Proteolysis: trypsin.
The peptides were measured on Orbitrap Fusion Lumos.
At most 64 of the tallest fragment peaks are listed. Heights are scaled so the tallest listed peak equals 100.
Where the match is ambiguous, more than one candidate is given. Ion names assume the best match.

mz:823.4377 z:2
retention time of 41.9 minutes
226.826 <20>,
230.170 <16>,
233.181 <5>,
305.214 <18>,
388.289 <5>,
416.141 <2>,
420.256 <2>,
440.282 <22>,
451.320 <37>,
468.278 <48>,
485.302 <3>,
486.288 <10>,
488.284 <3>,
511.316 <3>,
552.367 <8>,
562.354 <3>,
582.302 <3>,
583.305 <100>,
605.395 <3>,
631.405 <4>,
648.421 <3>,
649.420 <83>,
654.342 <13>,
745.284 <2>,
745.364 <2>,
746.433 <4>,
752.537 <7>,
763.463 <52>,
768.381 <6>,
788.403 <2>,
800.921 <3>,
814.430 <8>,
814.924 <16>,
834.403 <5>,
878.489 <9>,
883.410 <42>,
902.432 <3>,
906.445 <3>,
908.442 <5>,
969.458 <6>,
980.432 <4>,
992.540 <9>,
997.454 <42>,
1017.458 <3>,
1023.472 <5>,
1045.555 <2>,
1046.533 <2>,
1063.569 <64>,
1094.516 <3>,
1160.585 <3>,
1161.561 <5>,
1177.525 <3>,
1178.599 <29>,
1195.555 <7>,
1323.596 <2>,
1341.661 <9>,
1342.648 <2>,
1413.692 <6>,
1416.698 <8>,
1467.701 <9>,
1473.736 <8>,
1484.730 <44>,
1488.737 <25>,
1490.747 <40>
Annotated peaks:
451.320,y1
552.367,y2
649.420,y3
763.463,y4
878.489,y5
992.540,y6
1063.569,y7
1178.599,y8
468.278,b1
583.305,b2
654.342,b3
768.381,b4
883.410,b5
997.454,b6
1094.516,b7
1195.555,b8
631.405,y3-H2O
746.433,y4-NH3
1045.555,y7-H2O
1160.585,y8-H2O
1161.561,y8-NH3
980.432,b6-NH3
440.282,a1
969.458,a6
814.430,precursor-H2O²⁺
814.924,precursor-NH3²⁺
416.141,N[Deamidated]AND internal
305.214,cleaved tag
Top candidate: [TMTpro]-YN[Deamidated]ANDNPTK[TMTpro]
Confidence in the match: 0.99
Mods: a TMTpro tag on the N-terminus, deamidation on N2 and a TMTpro tag on K9; Theoretical neutral mass: 1644.8604 Da; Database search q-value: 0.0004; Observed mass: 1644.861 Da; Residues whose order the peaks leave open: none